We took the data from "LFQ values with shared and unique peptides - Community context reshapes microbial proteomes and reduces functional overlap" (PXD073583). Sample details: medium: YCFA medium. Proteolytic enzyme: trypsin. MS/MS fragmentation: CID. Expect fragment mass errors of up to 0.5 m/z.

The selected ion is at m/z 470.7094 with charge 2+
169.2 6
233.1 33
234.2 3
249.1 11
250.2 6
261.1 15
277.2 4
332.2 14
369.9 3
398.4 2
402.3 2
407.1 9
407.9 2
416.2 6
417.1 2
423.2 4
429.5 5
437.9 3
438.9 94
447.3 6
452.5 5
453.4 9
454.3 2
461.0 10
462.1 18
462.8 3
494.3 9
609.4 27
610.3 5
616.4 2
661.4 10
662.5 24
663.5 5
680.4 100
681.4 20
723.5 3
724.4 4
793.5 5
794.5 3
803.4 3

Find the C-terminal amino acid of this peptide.
That is lysine (K).

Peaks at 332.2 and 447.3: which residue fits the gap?
Gap 115.1: aspartate (D), residue mass 115.0.

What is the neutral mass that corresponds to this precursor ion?
939.404 Da, from (m/z − 1.00728) × 2.

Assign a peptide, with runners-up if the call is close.
* M[Oxidation]IADAM[Oxidation]EK (0.99)

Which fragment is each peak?
233.1: a2
261.1: b2
332.2: b3
423.2: y3
447.3: b4
462.1: precursor-18^2
494.3: y4
609.4: y5
610.3: y5+i
680.4: y6
681.4: y6+i
793.5: y7

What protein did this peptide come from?
Chaperonin GroEL (groEL, A0A1M5YVS5, Butyrivibrio fibrisolvens), residues 159 to 166.

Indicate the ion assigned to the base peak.
The peak at m/z 680.4 comes from y6, that is, the last 6 residues (ADAMEK), charge 1+.

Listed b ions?
b2, b3 and b4.